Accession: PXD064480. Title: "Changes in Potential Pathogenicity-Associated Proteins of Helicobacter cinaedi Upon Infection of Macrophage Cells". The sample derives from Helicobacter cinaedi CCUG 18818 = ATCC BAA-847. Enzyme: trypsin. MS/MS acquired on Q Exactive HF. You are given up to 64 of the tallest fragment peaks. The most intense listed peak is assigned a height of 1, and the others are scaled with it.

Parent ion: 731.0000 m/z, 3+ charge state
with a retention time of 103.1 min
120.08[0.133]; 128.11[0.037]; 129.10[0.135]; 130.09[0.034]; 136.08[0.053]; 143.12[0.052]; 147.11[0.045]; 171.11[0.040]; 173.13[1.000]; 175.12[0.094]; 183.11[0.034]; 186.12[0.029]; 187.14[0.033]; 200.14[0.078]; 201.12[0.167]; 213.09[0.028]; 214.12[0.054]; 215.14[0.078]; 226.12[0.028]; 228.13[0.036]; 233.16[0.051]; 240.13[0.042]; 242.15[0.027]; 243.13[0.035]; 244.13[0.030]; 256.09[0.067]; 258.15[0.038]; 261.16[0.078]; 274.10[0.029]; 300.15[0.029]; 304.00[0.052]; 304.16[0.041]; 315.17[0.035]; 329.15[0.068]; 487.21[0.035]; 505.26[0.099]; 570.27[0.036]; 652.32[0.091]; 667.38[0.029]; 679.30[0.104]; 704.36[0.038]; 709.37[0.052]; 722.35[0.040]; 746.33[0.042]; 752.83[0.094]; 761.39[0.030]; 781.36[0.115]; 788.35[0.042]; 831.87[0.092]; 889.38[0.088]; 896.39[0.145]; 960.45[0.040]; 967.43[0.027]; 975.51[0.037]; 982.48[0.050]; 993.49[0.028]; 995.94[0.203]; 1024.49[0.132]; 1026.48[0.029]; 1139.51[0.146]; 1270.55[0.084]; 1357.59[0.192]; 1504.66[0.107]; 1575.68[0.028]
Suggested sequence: SLGGVDSAFSMDKDEFGAMAR
Certainty: firm, 99%
Runners-up: nothing close
Elemental formula: C92H143N25O33S2 | Calculated monoisotopic mass: 2189.9722 Da | Mass error: +2.7 ppm | Intensity explained: 74% | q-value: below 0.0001 | Protein match: Pseudaminic acid synthase (pseI, A0AAI8QI05) | Residues: 234-254 | Taxon: Helicobacter cinaedi | Stretches of unproven order: S1-L2, G17-A20
Annotation: 175.12 y1 | 505.26 y5 | 652.32 y6 | 781.36 y7 | 896.39 y8 | 1024.49 y9 | 1139.51 y10 | 570.27 y10 2+ | 1270.55 y11 | 1357.59 y12 | 679.30 y12 2+ | 1504.66 y13 | 752.83 y13 2+ | 1575.68 y14 | 788.35 y14 2+ | 831.87 y15 2+ | 889.38 y16 2+ | 967.43 y18 2+ | 995.94 y19 2+ | 201.12 b2 | 258.15 b3 | 315.17 b4 | 183.11 b2-H2O | 240.13 b3-H2O | 173.13 a2 | 143.12 internal-LG-CO | 171.11 internal-LG | 214.12 internal-GGV | 228.13 internal-LGG | 244.13 internal-DK | 256.09 internal-DSA-H2O | 274.10 internal-DSA | 329.15 internal-GGVD | 120.08 Imm-F